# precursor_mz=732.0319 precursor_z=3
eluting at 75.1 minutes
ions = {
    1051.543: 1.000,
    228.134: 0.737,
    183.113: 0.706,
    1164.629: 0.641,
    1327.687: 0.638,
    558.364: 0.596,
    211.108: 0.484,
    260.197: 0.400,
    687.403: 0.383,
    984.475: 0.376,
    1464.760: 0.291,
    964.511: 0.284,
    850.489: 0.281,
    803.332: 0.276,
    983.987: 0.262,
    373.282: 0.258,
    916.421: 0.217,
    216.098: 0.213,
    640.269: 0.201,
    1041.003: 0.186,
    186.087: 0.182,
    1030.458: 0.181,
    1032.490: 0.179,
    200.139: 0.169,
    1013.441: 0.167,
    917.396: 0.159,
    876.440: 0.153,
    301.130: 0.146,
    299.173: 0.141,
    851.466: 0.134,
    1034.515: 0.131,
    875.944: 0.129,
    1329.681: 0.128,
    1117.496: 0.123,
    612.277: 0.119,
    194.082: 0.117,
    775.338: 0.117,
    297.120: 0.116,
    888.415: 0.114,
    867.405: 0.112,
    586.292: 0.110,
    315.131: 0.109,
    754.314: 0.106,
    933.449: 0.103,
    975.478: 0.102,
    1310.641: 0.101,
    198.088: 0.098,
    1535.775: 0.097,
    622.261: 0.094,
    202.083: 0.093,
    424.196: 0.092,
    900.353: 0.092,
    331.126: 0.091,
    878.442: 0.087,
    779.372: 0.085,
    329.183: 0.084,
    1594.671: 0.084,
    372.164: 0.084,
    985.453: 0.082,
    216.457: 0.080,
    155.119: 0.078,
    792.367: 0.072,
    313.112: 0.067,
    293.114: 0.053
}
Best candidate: LNTDNTAHYISNYEGQLLK
Estimated confidence: very high
PTMs: none
Formula: C96H148N26O33
Calculated monoisotopic mass: 2193.0702 Da
Precursor mass error: +1.7 ppm
Intensity explained: 69%
Cleavages seen: 14 of 18
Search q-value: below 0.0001
Organism: Streptococcus mutans
Precursor neutral mass: 2193.074 Da
Residues the ladder does not order: N5-T6, N12-Y13, G15-Q16, L18-K19
Marked peaks: 260.197: y2; 373.282: y3; 558.364: y5; 687.403: y6; 964.511: y8; 1051.543: y9; 1164.629: y10; 1327.687: y11; 1464.760: y12; 1535.775: y13; 875.944: y15^2+; 933.449: y16^2+; 983.987: y17^2+; 1041.003: y18^2+; 228.134: b2; 329.183: b3; 867.405: b8; 1030.458: b9; 1034.515: y9-NH3; 975.478: y17-NH3^2+; 1032.490: y18-NH3^2+; 211.108: b2-NH3; 1013.441: b9-NH3; 200.139: a2; 186.087: int GQ; 198.088: int NT-H2O; 202.083: int SN; 216.098: int NT; 293.114: int YE; 297.120: int EGQ-H2O; 299.173: int GQL; 301.130: int HY; 315.131: int EGQ; 331.126: int NTD; 372.164: int AHY; 424.196: int NTAH; 876.440: y15^2+ M+1

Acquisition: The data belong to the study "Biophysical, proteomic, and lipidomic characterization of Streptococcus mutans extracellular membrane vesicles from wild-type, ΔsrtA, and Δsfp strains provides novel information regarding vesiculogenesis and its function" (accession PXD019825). Sampled organism(s): Streptococcus mutans serotype C. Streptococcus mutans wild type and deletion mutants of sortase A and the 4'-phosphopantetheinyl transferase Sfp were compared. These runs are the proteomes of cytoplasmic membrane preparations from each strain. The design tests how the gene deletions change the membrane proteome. Sample details: material: cytoplasmic membrane; medium: Terleckyj defined medium; genotype: sfp deletion. Digestion: trypsin. These spectra were measured on Q Exactive HF.